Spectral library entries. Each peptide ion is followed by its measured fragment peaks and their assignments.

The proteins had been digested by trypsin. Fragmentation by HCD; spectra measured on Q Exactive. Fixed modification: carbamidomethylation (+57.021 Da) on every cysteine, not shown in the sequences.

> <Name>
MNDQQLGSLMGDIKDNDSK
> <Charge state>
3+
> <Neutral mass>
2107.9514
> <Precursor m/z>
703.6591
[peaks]
120.081(31)
129.065(22)
129.102(87) (y1-H2O+)
130.086(43) (y1-NH3+)
133.043(70)
133.060(13)
135.039(28)
136.076(35)
147.113(65) (y1+)
157.133(17)
171.077(13)
173.129(21)
197.129(42)
199.071(40)
201.070(29)
215.139(100)
225.123(25)
229.064(21) (b2-NH3+)
230.078(13)
234.145(69) (y2+)
240.134(20) (LGS-H2O internal)
243.134(24)
244.093(37)
246.091(30) (b2+)
257.124(14)
258.144(21) (LGS internal)
260.197(32)
262.086(22)
290.080(65)
292.078(21)
294.145(17)
331.231(38)
361.119(23) (b3+)
378.144(14)
385.153(47)
387.151(21)
402.273(34)
403.166(22)
423.189(14)
463.214(17) (y4+)
499.253(14)
500.250(13)
514.194(19)
515.357(15)
516.200(13)
534.212(14)
578.244(32) (y5+)
630.403(16)
690.328(23) (y13++)
706.337(25) (y6+)
746.867(17) (y14++)
758.441(44)
759.439(49)
819.423(28) (y7+)
871.527(26)
872.527(52)
991.470(62) (y9+)
1000.570(16)
1001.567(25)
1002.572(28)
1023.475(13)
1122.517(46) (y10+)
1162.603(30)
1379.645(18) (y13+)
Probability: 0.99

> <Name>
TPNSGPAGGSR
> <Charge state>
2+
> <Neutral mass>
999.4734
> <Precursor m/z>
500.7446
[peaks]
127.087(6) (GP-CO internal)
129.103(43)
130.086(16)
133.986(9)
143.118(8)
147.113(44)
153.102(9)
155.082(6) (GP internal)
157.061(6)
158.092(10) (y1-NH3+)
167.082(7)
171.113(48) (a2+)
174.088(8) (NS-CO internal)
175.119(29) (y1+)
184.108(12) (PN-CO internal)
185.129(12)
198.124(9)
199.108(34) (b2+)
199.181(9)
201.124(39)
202.083(6) (NS internal)
205.916(25)
212.103(39) (PN internal)
218.151(18)
224.140(7)
232.943(12)
242.150(11)
258.145(7)
270.958(9)
272.646(6) (y6++)
273.147(6)
275.172(21)
284.197(17)
295.140(10) (b3-H2O+)
299.136(16) (PNS internal)
311.134(10)
312.944(6)
317.218(11)
326.190(14)
339.132(12)
348.918(10)
355.235(11)
357.913(7)
376.195(39) (y4+)
393.183(10) (y9-NH3++)
400.184(8) (b4+)
441.216(8) (y10-H2O++)
441.711(12) (y10-NH3++)
447.232(16) (y5+)
448.226(6)
450.222(27) (y10++)
483.333(9)
484.314(9)
527.263(9) (y6-NH3+)
544.285(79) (y6+)
579.278(7)
584.279(6) (y7-NH3+)
601.307(77) (y7+)
670.331(6) (y8-H2O+)
688.340(100) (y8+)
785.353(20) (y9-NH3+)
802.384(79) (y9+)
813.359(6)
900.460(6)
Probability: 0.99